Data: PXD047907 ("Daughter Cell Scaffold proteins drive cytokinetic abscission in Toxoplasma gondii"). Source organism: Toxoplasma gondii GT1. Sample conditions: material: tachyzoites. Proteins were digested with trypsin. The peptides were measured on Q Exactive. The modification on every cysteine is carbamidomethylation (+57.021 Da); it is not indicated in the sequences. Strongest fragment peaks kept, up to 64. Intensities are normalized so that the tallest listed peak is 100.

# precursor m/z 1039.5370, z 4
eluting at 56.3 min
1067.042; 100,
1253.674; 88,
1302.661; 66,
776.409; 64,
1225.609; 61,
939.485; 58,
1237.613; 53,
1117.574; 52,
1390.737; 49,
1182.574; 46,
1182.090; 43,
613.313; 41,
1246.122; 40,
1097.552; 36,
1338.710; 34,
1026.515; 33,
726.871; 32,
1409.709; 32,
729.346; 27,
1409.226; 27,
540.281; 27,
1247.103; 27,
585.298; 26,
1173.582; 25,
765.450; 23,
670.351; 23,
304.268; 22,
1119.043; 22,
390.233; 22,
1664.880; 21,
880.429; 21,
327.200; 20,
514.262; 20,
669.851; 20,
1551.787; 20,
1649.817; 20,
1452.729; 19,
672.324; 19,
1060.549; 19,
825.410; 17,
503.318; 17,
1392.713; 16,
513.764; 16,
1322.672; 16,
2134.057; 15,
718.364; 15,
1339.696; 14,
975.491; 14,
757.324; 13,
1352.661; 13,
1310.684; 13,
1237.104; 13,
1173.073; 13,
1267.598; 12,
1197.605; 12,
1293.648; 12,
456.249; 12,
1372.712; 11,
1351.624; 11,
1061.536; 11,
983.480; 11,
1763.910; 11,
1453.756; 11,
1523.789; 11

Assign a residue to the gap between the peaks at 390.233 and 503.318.
For a gap of 113.085, the match is leucine or isoleucine (L/I), with residue mass 113.084.

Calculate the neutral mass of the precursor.
The neutral mass is 4154.119 Da, from (m/z − 1.00728) × 4.

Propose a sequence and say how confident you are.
{"VREEASGPLSAQINVIQETPSWLCVHPYLDYVLSGVK": "almost certain, 99%"}

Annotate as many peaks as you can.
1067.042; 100 y18^2,
1253.674; 88 y11,
1302.661; 66 y22^2,
776.409; 64 b15^2,
1225.609; 61 b12,
939.485; 58 b9,
1237.613; 53 y21-17^2,
1117.574; 52 y19^2,
1390.737; 49 y12,
1182.574; 46 ?,
1182.090; 43 y20^2,
613.313; 41 b12^2,
1246.122; 40 y21^2,
1097.552; 36 b11,
1338.710; 34 b13,
1026.515; 33 b10,
726.871; 32 b14^2,
1409.709; 32 ?,
729.346; 27 b7,
1409.226; 27 y24^2,
540.281; 27 b11-18^2,
1247.103; 27 ?,
585.298; 26 b5,
1173.582; 25 y20-17^2,
765.450; 23 y7,
670.351; 23 b13^2+i,
304.268; 22 ?,
1119.043; 22 ?,
390.233; 22 y4,
1664.880; 21 b16,
880.429; 21 ?,
327.200; 20 int. INV,
514.262; 20 b4,
669.851; 20 b13^2,
1551.787; 20 b15,
1649.817; 20 y14,
1452.729; 19 b14,
672.324; 19 b6,
1060.549; 19 b20^2,
825.410; 17 y14^2,
503.318; 17 y5,
1392.713; 16 ?,
513.764; 16 b10^2,
1322.672; 16 ?,
2134.057; 15 ?,
718.364; 15 b14-17^2,
1339.696; 14 ?,
975.491; 14 ?,
757.324; 13 ?,
1352.661; 13 ?,
1310.684; 13 ?,
1237.104; 13 y21-18^2,
1173.073; 13 y20-18^2,
1267.598; 12 ?,
1197.605; 12 ?,
1293.648; 12 y22-18^2,
456.249; 12 ?,
1372.712; 11 y12-18,
1351.624; 11 ?,
1061.536; 11 ?,
983.480; 11 ?,
1763.910; 11 ?,
1453.756; 11 ?,
1523.789; 11 ?

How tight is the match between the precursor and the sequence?
We calculate m/z 1039.5359, so the error is +1.0 ppm.

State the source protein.
Uncharacterized protein (TGGT1_221470, S7UKF9), residues 274 to 310.

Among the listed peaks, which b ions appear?
b4, b5, b6, b7, b9, b10, b11, b12, b13, b14, b15, b16 and b20.